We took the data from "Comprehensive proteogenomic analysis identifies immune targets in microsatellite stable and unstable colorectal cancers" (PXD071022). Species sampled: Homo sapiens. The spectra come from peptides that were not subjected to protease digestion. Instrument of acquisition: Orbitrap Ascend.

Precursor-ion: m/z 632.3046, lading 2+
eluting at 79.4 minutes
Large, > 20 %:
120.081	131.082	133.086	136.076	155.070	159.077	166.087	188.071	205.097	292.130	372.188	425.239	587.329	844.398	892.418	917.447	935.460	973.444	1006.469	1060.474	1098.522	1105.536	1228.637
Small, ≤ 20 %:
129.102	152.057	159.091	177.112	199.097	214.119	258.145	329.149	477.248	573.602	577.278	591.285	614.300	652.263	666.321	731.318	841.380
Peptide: SAVNPEHLSYF
Est. probability: 99%
Calculated monoisotopic mass: 1262.5932 Da | Precursor mass error: +1.2 ppm | Share of listed intensity explained: 51% | Bond coverage: 6 of 10 | Taxon: Homo sapiens | Neutral mass: 1262.595 Da
Fragment matches: 892.418 y7; 935.460 b9; 136.076 immonium Y; 1006.469 y8; 120.081 immonium F; 131.082 a2; 1098.522 b10; 372.188 b4; 166.087 y1; 917.447 b9-H2O; 159.077 b2; 1105.536 y9; 329.149 y2; 214.119 internal VN; 666.321 y5; 258.145 b3; 477.248 internal PEHL